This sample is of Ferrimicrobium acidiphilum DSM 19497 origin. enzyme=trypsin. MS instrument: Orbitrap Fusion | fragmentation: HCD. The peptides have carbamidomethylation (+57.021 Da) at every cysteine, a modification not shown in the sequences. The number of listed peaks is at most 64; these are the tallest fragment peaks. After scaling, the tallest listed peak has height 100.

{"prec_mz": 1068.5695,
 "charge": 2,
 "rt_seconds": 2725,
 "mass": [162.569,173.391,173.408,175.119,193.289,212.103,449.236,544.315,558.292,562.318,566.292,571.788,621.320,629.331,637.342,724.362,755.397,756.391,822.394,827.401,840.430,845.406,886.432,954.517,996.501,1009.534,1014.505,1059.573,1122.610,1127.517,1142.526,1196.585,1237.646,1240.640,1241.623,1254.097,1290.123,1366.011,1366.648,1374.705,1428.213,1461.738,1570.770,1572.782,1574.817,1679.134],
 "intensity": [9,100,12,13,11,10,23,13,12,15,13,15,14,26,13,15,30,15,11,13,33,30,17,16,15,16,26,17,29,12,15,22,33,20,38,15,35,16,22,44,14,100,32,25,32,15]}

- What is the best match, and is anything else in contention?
  1. LTYALISHDLSVVSYLADR (99%)

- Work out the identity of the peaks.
  y1 = 175.119, b4 = 449.236, b5-H2O = 544.315, b5 = 562.318, y6 = 724.362, y9 = 1009.534, parent-H2O++ = 1059.573, y10 = 1122.610, y11 = 1237.646, y12 = 1374.705, y13 = 1461.738, y14 = 1574.817

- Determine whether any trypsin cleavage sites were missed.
  None were missed.

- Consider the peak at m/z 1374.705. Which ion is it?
  The peak at m/z 1374.705 belongs to y12, i.e. the last 12 residues (HDLSVVSYLADR), charge 1+.